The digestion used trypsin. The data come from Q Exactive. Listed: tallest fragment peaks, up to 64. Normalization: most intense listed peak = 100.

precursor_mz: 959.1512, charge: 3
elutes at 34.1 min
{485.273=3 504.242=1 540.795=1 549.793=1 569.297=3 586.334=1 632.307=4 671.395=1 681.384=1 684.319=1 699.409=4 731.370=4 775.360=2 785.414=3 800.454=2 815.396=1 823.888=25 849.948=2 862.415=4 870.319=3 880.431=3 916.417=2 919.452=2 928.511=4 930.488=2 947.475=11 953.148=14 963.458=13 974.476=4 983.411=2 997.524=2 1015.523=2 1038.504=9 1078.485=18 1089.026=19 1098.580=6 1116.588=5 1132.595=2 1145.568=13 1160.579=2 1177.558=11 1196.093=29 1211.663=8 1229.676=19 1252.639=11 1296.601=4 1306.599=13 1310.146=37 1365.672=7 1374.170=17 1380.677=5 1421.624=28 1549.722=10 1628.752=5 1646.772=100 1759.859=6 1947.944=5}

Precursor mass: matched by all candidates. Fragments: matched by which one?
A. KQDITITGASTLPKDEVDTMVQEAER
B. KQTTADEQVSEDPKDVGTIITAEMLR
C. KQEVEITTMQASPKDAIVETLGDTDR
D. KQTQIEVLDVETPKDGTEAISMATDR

Candidate A, KQDITITGASTLPKDEVDTMVQEAER.

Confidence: firm
Fragment annotation:
  504.242 y(4)
  632.307 y(5)
  731.370 y(6)
  862.415 y(7)
  963.458 y(8)
  1078.485 y(9)
  1177.558 y(10)
  1306.599 y(11)
  1421.624 y(12)
  1549.722 y(13)
  775.360 y(13) 2+
  1646.772 y(14)
  823.888 y(14) 2+
  1759.859 y(15)
  880.431 y(15) 2+
  1947.944 y(17)
  974.476 y(17) 2+
  1038.504 y(19) 2+
  1089.026 y(20) 2+
  1145.568 y(21) 2+
  1196.093 y(22) 2+
  1252.639 y(23) 2+
  1310.146 y(24) 2+
  1374.170 y(25) 2+
  485.273 b(4)
  699.409 b(6)
  800.454 b(7)
  928.511 b(9)
  1116.588 b(11)
  1229.676 b(12)
  849.948 b(16) 2+
  1628.752 y(14)-H2O
  1365.672 y(25)-NH3 2+
  569.297 b(5)-NH3
  1098.580 b(11)-H2O
  549.793 b(11)-H2O 2+
  1211.663 b(12)-H2O
  953.148 p-H2O 3+
  684.319 int(PKDEVD)